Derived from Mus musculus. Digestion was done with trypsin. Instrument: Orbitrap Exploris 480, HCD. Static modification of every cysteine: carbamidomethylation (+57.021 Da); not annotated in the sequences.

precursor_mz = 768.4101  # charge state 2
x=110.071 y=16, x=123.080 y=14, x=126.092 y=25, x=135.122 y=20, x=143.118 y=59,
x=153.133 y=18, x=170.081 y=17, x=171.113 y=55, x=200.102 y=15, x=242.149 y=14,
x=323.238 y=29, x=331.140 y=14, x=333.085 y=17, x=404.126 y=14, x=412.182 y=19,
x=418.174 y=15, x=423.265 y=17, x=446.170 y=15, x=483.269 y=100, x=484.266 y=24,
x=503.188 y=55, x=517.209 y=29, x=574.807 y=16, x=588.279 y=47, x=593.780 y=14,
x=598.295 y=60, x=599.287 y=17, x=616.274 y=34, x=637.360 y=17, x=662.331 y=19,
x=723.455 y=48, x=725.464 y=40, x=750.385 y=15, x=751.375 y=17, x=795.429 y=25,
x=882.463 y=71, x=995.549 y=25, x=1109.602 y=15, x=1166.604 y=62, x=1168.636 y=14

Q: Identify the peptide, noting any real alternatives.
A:
* AVAQGNLSSADVQAAK(+6.02), secure

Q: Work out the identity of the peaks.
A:
- y1-H2O, 135.122
- a2, 143.118
- y1, 153.133
- b2, 171.113
- b3, 242.149
- y4, 423.265
- y12-H2O²⁺, 574.807
- y6, 637.360
- y8, 795.429
- y9, 882.463
- y10, 995.549
- y12, 1166.604

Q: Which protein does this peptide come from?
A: Cytochrome b-c1 complex subunit 2, mitochondrial (Uqcrc2, Q9DB77), residues 360 to 375.

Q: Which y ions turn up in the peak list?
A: y1, y4, y6, y8, y9, y10 and y12.

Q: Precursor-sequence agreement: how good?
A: Calculated m/z 768.4096 implies an error of +0.6 ppm.

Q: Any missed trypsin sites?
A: The peptide contains none.